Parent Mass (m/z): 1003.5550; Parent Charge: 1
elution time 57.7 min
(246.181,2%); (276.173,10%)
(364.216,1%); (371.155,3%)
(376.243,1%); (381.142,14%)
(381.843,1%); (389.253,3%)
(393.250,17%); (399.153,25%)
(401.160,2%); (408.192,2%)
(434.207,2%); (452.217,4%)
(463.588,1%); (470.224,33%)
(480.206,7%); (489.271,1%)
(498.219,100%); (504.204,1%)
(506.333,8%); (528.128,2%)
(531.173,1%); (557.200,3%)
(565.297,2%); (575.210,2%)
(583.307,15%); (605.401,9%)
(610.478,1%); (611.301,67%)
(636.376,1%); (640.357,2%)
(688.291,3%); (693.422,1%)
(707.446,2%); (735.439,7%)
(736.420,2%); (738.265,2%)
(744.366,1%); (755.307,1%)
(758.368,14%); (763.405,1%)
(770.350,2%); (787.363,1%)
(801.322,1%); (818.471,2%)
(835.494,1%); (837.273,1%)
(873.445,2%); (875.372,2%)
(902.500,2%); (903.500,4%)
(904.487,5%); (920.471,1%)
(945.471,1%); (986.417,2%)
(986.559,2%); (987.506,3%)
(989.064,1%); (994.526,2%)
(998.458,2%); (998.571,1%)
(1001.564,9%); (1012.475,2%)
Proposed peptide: [-17.0265]-QGTEVIFKV
Confidence: very strong, 99%
Modified residues: cyclisation to pyroglutamate on the N-terminus
Chemical formula: C47H74N10O14
Theoretical neutral mass: 1002.5386 Da
Matched intensity: 77%
Bonds covered: 5 of 8
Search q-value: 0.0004
Stretches of unproven order: Q1-G2, T3-E4, K8-V9
Assigned peaks:
- 498.219: b5
- 611.301: b6
- 470.224: a5
- 399.153: b4
- 393.250: y3
- 583.307: a6
- 381.142: b4-H2O
- 758.368: b7
- 276.173: int FK
- 605.401: y5
- 506.333: y4
- 480.206: b5-H2O
- 371.155: a4
- 389.253: int IFK
- 246.181: y2
- 818.471: y7-NH3
- 489.271: int EVIF
- 835.494: y7

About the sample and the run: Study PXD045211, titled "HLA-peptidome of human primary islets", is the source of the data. Material from Homo sapiens was analysed. The study asks how interferon-alpha changes the HLA class I peptide repertoire presented by pancreatic beta cells, relevant to type 1 diabetes. This dataset holds the validation arm: HLA-I-bound peptides eluted from untreated primary human islet preparations from two non-diabetic donors, each injected twice. Recorded for this sample: material: pancreatic islets; clinical group: non-diabetic donor; treatment: none (untreated); extract: HLA class I-bound peptides (W6/32 immunoprecipitation). Digestion: none; peptides measured without protease treatment. The peptides were measured on timsTOF SCP.